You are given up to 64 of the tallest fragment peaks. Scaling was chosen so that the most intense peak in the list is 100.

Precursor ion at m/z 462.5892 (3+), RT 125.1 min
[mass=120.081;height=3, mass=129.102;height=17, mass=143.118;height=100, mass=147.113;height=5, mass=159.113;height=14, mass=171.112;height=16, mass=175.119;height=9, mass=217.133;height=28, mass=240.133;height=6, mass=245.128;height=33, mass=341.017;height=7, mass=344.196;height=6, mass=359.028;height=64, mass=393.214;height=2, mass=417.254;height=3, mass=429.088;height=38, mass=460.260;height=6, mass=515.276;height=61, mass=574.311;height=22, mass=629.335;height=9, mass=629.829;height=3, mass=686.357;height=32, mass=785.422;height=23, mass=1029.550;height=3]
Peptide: GISVPFVGPDNRK, 70%; alternatively GLSVPFVGPDNRK, 30%
Mass alone cannot separate the I and L versions.
Assigned peaks, assuming the first:
143.12: a2
515.28: y9 2+
245.13: internal-PF
686.36: y6
217.13: internal-PF-CO
785.42: y7
129.10: y1-H2O
171.11: b2
629.34: y5
344.20: internal-VPF
240.13: b3-H2O
147.11: y1
120.08: F immonium
1029.55: y9
417.25: y3
393.21: y7 2+

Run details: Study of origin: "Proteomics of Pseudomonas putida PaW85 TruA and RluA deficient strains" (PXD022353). Organism: Pseudomonas putida KT2440. Recorded for this sample: strain: PaW85 (KT2440 isogenic); material: whole cells; genotype: truA deletion; medium: M9 glucose + casamino acids; time: mid-log phase. Enzymatic digestion was performed using trypsin. Acquired on LTQ Orbitrap XL.